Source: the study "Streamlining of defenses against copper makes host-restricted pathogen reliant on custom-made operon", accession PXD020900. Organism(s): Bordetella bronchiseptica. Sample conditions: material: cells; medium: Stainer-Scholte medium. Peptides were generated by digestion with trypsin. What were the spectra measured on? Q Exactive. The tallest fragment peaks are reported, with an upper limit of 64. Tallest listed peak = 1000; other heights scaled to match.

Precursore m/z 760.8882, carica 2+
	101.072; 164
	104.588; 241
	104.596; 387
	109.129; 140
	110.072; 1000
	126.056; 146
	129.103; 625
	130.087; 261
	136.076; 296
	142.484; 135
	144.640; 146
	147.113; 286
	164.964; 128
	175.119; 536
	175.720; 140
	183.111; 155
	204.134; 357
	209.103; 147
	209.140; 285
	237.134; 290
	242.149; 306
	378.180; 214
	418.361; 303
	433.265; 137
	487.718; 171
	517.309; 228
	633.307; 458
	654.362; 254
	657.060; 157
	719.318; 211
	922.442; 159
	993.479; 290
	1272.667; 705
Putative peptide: KYHVAAAFPSAC[+71.0371]GK (tentative)
Peak annotations:
147.113 y1 +K
204.134 y2 +G
378.180 y3 +C[+71.0371]
633.307 y6 +PSA
922.442 y9 +AAF
993.479 y10 +A
129.103 y1-H2O
130.087 y1-NH3
242.149 internal-VAA
110.072 immonium H
136.076 immonium Y